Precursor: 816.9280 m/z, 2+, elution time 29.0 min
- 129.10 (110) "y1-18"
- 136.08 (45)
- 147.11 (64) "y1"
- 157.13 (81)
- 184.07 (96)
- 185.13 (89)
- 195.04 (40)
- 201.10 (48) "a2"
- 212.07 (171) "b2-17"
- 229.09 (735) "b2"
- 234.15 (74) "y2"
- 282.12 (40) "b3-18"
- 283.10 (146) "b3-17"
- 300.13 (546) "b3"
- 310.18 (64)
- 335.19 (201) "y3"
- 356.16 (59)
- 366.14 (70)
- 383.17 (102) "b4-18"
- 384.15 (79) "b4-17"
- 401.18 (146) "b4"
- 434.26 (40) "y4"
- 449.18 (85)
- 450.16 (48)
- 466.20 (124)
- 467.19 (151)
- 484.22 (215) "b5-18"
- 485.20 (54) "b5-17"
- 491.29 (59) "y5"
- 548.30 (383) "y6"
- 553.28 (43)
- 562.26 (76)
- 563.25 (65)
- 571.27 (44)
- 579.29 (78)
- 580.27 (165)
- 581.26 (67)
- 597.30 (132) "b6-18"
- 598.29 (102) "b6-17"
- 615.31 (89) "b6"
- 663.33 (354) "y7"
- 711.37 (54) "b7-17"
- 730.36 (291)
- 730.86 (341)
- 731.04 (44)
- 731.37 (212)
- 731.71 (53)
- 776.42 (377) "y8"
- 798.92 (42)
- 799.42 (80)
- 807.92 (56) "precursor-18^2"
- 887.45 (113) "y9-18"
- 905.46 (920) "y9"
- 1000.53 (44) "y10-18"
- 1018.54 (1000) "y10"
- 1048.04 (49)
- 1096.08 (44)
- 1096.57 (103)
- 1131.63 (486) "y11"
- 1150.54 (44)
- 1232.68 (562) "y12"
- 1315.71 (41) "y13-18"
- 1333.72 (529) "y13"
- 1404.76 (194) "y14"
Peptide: NNATTLIEIDGGVTSK
Reliability: high
PTMs: none; Chemical formula: C68H117N19O27; Mass error: +2.9 ppm; Matched intensity: 75%; Backbone bonds with an ion: 14 of 15; Source protein: Ribulose-phosphate 3-epimerase (rpe, F0RDU3); Protein positions: 167-182; Taxon: Cellulophaga lytica; Precursor neutral mass: 1631.841 Da; Stretches of unproven order: none

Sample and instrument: Organisms in this study: Cellulophaga lytica and Pseudosulfitobacter pseudonitzschiae. Experimental condition: material: cells from agar colonies; medium: RMAR agar (1.2% agar). The proteins underwent trypsin digestion. The spectra come from Orbitrap Exploris 480, and fragmentation was by HCD.